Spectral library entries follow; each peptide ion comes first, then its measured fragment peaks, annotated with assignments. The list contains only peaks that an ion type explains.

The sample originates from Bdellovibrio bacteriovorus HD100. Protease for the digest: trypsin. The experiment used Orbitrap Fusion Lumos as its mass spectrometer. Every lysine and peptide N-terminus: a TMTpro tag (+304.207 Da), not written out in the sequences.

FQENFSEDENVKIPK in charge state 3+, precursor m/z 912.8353
[305.2135:19] tag ion
[424.2879:5] a1
[451.3196:31] y1
[452.2829:14] b1
[546.3967:5] int KI
[547.3814:11] y4^2
[548.3715:100] y2
[580.3435:6] b2
[661.4565:17] y3
[709.3874:9] b3
[718.4635:6] y7^2
[823.4303:10] b4
[907.1706:8] parent-17^3
[970.4998:9] b5
[1030.0210:5] b12-17^2
[1038.5305:34] b12^2
[1057.5269:4] b6
[1093.7604:6] y4
[1095.0670:13] b13^2
[1134.6190:4] y14-17^2
[1186.5745:5] b7
[1301.5917:13] b8
[1430.6431:5] b9
[1544.6954:8] b10
[1643.7627:8] b11
[1662.9371:8] y9-17
How sure: 99%